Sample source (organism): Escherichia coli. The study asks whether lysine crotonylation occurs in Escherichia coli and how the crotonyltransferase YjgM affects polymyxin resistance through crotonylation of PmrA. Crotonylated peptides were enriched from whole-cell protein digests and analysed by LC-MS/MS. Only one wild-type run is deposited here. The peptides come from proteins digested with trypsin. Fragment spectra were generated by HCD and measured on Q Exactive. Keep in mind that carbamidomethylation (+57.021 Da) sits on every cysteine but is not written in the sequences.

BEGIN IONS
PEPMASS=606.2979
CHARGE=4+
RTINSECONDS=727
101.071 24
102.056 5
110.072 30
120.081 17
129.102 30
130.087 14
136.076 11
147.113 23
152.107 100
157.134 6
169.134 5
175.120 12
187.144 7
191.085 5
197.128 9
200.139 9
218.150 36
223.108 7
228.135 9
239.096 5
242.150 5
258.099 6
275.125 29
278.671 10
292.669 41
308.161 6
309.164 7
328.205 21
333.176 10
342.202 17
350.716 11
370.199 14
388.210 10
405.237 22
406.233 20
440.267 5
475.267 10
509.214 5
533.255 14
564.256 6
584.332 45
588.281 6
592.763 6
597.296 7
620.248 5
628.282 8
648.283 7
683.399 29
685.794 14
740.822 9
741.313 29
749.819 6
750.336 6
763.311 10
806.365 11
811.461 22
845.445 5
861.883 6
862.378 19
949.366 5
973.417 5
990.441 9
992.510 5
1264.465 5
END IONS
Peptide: HHLK[+68.0262]VQIQDAGHQVDDAEDAK, secure, 99%
Modifications: crotonylation on K4; Molecular formula: C103H160N32O36; Intensity explained: 64%; Bonds covered: 18 of 20; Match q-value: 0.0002; Residues the ladder does not order: A17-E18
Assigned peaks: {"101.071": "imm. Q", "102.056": "imm. E", "110.072": "imm. H", "129.102": "y1-H2O", "130.087": "y1-NH3", "147.113": "y1", "200.139": "y2-H2O", "218.150": "y2", "228.135": "int. VQ", "242.150": "int. QI", "275.125": "b2", "292.669": "b4++", "333.176": "y3", "342.202": "b5++", "370.199": "b3-H2O", "388.210": "b3", "406.233": "b6++", "533.255": "y5", "564.256": "y10++", "584.332": "b4", "592.763": "y11++", "628.282": "y12++", "648.283": "y6", "683.399": "b5", "685.794": "y13++", "740.822": "y14-H2O++", "741.313": "y14-NH3++", "749.819": "y14++", "763.311": "y7", "806.365": "y15++", "811.461": "b6", "861.883": "y16-NH3++", "862.378": "y8", "973.417": "y9-NH3", "990.441": "y9"}